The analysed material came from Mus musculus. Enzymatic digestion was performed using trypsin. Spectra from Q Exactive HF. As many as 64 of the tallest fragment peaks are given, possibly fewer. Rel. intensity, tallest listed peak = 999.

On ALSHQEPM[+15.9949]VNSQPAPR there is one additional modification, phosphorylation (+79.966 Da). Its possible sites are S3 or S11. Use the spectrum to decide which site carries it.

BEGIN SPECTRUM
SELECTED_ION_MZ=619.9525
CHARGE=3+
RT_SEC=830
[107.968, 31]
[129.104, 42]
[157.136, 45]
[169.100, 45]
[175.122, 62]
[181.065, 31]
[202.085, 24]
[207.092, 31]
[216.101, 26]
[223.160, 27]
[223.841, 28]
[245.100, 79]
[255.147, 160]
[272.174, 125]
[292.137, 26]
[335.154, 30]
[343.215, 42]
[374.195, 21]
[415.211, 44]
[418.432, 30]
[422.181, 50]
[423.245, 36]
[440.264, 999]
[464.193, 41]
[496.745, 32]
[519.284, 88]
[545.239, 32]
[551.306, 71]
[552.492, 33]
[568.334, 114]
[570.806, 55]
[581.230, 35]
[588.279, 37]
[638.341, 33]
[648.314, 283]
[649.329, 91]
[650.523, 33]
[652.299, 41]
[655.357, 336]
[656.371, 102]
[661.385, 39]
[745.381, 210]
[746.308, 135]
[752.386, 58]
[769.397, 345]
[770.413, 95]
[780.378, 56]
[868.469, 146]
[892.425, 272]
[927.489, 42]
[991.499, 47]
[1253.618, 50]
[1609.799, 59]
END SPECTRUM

Looking at y6 at 655.357, y7 at 769.397 and y8 at 868.469, the match is with S3, not with S11. The position is S3, as in ALS[+79.9663]HQEPM[+15.9949]VNSQPAPR.

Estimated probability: 99%
Labelled peaks:
157.136,a2
169.100,int PA
175.122,y1
202.085,int NS
216.101,int SQ
245.100,b4 2+
255.147,y2-NH3
272.174,y2
343.215,y3
422.181,b7 2+
423.245,y4-NH3
440.264,y4
545.239,b9 2+
551.306,y5-NH3
568.334,y5
638.341,y6-NH3
648.314,b6-H3PO4
655.357,y6
745.381,b7-H3PO4
752.386,y7-NH3
769.397,y7
868.469,y8